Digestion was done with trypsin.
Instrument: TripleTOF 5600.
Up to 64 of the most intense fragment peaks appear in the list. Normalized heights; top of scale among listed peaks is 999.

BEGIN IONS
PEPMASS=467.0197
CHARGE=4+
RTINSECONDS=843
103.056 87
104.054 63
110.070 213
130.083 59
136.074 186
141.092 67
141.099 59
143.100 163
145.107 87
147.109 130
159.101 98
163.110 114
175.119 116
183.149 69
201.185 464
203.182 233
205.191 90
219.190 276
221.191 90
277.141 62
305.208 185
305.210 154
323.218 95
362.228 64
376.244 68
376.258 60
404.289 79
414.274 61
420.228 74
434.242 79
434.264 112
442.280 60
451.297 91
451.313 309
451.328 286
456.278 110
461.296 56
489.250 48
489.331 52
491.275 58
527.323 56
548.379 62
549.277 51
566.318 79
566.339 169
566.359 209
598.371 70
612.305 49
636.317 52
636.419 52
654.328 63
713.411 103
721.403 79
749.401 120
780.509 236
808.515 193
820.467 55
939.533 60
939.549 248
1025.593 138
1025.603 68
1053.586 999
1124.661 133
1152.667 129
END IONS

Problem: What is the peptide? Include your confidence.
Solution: (+304.21)-HRPLMNVFDK(+304.21)
Assignment confidence: very strong, 99%

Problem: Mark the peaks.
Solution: 451.313 is y1 +K(+304.21), 566.339 is y2 +D, 713.411 is y3 +F, 442.280 is b1 +(+304.21)-H, 598.371 is b2 +R, 808.515 is b4 +PL, 939.549 is b5 +M, 1053.586 is b6 +N, 1152.667 is b7 +V, 414.274 is a1, 780.509 is a4, 1025.593 is a6, 1124.661 is a7, 104.054 is immonium M, 110.070 is immonium H, 305.210 is cleaved tag